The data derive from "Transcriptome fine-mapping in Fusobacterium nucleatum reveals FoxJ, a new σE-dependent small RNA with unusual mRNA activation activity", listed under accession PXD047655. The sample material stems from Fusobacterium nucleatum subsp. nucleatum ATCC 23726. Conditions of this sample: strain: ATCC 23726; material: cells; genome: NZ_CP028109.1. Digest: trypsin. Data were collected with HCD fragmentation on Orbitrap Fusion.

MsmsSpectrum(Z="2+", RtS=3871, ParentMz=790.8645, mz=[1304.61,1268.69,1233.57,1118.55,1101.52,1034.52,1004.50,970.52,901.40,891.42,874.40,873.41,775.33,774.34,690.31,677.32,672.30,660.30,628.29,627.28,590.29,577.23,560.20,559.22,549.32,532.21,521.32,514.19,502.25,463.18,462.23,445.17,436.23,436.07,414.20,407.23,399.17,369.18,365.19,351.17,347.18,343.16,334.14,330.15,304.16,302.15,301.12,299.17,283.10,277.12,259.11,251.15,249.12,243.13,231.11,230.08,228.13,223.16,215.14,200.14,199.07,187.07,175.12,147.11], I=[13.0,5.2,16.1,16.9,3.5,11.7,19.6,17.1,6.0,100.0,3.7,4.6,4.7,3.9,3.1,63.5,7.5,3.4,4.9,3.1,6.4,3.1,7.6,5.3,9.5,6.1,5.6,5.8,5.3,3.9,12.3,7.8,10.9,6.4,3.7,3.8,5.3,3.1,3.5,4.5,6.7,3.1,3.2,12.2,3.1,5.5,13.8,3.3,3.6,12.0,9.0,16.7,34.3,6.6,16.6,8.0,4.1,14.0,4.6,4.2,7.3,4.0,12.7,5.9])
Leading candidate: EFADNIVDSQGTER
Posterior probability: 99%
Other possibilities: nothing close
Mods: none; Chemical formula: C65H101N19O27; Monoisotopic mass: 1579.7114 Da; Bond coverage: 10 of 13; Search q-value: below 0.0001; Protein's organism: Fusobacterium nucleatum; Neutral mass: 1579.714 Da; Residues whose order the peaks leave open: E1-F2, V7-D8, G11-T12
Peak assignments:
y1: 175.12
y2: 304.16
y4: 462.23
y5: 590.29
y6: 677.32
y8: 891.42
y9: 1004.50
y10: 1118.55
y11: 1233.57
y12: 1304.61
b2: 277.12
b4: 463.18
b5: 577.23
b6: 690.31
y6-NH3: 660.30
y7-H2O: 774.34
y7-NH3: 775.33
y8-H2O: 873.41
y8-NH3: 874.40
y10-NH3: 1101.52
b2-H2O: 259.11
b3-H2O: 330.15
b4-H2O: 445.17
b5-H2O: 559.22
b5-NH3: 560.20
b6-H2O: 672.30
a2: 249.12
int(AD): 187.07
int(NI-CO): 200.14
int(NI): 228.13
int(DN): 230.08
int(ADN): 301.12
int(FAD): 334.14
int(DNI): 343.16
int(ADNI): 414.20